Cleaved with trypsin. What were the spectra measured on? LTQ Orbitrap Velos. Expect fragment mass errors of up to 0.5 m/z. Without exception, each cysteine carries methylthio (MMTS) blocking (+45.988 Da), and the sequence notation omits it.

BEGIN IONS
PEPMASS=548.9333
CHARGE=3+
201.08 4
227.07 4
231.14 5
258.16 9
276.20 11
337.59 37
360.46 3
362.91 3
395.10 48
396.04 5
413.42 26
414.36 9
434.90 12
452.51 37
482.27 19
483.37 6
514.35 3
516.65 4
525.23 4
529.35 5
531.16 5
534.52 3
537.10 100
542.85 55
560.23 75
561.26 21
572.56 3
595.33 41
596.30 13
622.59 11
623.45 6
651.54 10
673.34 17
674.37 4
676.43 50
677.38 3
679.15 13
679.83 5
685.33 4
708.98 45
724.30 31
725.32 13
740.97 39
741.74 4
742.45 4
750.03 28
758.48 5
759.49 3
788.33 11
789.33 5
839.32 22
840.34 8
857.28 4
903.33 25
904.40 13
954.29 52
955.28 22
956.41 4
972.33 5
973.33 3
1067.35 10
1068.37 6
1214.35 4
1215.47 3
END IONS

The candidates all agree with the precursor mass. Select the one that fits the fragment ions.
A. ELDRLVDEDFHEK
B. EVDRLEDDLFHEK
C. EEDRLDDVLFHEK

B.

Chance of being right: 99%
Interpreted peaks:
m/z 276.20: y2
m/z 413.42: y3
m/z 560.23: y4
m/z 673.34: y5
m/z 337.59: y5^2
m/z 788.33: y6
m/z 395.10: y6^2
m/z 903.33: y7
m/z 452.51: y7^2
m/z 516.65: y8^2
m/z 651.54: y10^2
m/z 434.90: y10^3
m/z 708.98: y11^2
m/z 758.48: y12^2
m/z 742.45: b6
m/z 857.28: b7
m/z 972.33: b8
m/z 685.33: b11^2
m/z 750.03: b12^2
m/z 258.16: y2-18
m/z 482.27: b4-18
m/z 595.33: b5-18
m/z 724.30: b6-18
m/z 839.32: b7-18
m/z 676.43: b11-18^2
m/z 740.97: b12-18^2
m/z 201.08: a2
m/z 542.85: p-18^3
m/z 414.36: y3+i
m/z 483.37: b4-18+i
m/z 561.26: y4+i
m/z 674.37: y5+i
m/z 725.32: b6-18+i
m/z 789.33: y6+i
m/z 840.34: b7-18+i
m/z 904.40: y7+i
m/z 973.33: b8+i